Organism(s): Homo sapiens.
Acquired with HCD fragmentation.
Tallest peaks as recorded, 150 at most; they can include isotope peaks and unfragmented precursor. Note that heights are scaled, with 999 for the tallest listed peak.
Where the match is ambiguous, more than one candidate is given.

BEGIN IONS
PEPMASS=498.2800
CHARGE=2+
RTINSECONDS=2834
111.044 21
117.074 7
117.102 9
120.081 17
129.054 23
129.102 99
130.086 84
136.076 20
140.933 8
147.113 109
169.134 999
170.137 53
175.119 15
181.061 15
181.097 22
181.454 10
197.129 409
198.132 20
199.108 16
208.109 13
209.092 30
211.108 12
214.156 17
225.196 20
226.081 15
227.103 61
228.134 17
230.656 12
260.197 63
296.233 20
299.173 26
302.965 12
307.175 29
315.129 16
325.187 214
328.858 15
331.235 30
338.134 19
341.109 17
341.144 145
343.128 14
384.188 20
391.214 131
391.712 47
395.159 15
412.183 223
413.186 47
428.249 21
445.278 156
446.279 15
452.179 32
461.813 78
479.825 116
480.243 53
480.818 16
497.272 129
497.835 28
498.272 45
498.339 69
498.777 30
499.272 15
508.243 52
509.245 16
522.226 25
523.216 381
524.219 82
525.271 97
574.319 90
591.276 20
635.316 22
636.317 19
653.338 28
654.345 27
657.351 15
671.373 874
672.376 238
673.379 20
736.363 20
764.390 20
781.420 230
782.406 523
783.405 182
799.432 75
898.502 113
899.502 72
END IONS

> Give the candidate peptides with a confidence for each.
PVQPENALK 0.99

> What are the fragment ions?
  147.113 y(1) +K
  260.197 y(2) +L
  331.235 y(3) +A
  445.278 y(4) +N
  574.319 y(5) +E
  671.373 y(6) +P
  799.432 y(7) +Q
  898.502 y(8) +V
  197.129 b(2) +PV
  325.187 b(3) +Q
  736.363 b(7)
  129.102 y(1)-H2O
  130.086 y(1)-NH3
  428.249 y(4)-NH3
  781.420 y(7)-H2O
  782.406 y(7)-NH3
  391.214 y(7)-H2O++
  307.175 b(3)-H2O
  169.134 a(2)
  199.108 int(PE-CO)
  209.092 int(PE-H2O)
  227.103 int(PE)
  228.134 int(VQ)
  299.173 int(NAL)
  315.129 int(ENA)
  341.144 int(PEN)
  412.183 int(PENA)
  525.271 int(PENAL)
  170.137 a(2) isotope
  198.132 b(2) isotope
  391.712 y(7)-H2O++ isotope
  413.186 int(PENA) isotope
  446.279 y(4) isotope
  672.376 y(6) isotope
  673.379 y(6) 2nd isotope
  783.405 y(7)-NH3 isotope
  899.502 y(8) isotope

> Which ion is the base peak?
Assignment for m/z 169.134: a(2), i.e. the first 2 residues (PV), charge 1+, minus CO.

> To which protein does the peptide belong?
Torsin-1A-interacting protein 1 (TOR1AIP1, Q5JTV8), residues 570 to 578.